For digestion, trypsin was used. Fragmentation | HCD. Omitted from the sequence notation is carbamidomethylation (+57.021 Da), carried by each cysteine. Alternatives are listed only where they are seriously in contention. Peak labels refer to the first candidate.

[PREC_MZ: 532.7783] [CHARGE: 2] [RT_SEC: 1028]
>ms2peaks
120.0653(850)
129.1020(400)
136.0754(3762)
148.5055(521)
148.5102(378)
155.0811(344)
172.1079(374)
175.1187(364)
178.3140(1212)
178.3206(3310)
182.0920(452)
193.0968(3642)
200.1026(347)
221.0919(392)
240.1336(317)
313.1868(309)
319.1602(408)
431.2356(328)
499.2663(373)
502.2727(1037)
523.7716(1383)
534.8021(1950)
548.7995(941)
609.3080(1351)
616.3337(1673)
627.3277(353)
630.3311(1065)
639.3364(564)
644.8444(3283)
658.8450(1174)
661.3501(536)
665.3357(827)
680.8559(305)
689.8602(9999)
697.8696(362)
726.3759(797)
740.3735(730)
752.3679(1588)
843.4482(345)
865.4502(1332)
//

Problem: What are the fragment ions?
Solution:
* 175.1187 = y1
* 431.2356 = y3
* 502.2727 = y4
* 665.3357 = y5
* 752.3679 = y6
* 865.4502 = y7
* 200.1026 = b2
* 313.1868 = b3
* 182.0920 = b2-H2O
* 172.1079 = a2
* 523.7716 = precursor-H2O++
* 136.0754 = Imm-Y

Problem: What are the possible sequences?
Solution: QALSYAQQR
ID confidence: 0.99

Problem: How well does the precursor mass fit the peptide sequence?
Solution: The error is +0.9 ppm, given a calculated m/z of 532.7778.

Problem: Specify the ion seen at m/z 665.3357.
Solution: m/z 665.3357 is labelled y5, which refers to the last 5 residues (YAQQR), charge 1+.